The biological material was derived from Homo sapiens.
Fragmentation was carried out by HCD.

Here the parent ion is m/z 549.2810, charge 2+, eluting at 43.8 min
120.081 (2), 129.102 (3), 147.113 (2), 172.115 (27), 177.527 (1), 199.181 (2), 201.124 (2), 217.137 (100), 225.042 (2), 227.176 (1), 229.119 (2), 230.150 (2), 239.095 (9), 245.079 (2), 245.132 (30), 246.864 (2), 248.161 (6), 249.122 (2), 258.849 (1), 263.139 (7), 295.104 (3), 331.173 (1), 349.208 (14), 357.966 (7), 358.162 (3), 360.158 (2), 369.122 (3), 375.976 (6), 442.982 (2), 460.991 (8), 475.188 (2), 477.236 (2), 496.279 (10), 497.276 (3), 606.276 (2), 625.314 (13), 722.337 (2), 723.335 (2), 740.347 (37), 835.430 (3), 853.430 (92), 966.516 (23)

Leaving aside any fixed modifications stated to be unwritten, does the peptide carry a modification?
No, none to report.

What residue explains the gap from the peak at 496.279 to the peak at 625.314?
Difference 129.035, in line with glutamate (E) (residue mass 129.043).

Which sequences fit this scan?
MLLDEFTTK
Probability correct: 99%

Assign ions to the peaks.
120.081 is imm. F | 129.102 is y1-H2O | 147.113 is y1 | 199.181 is int. LL-CO | 201.124 is int. LD-CO | 217.137 is a2 | 227.176 is int. LL | 229.119 is int. LD | 230.150 is y2-H2O | 245.079 is int. DE | 245.132 is b2 | 248.161 is y2 | 249.122 is int. FT | 349.208 is y3 | 358.162 is int. LDE | 496.279 is y4 | 625.314 is y5 | 722.337 is y6-H2O | 740.347 is y6 | 853.430 is y7 | 966.516 is y8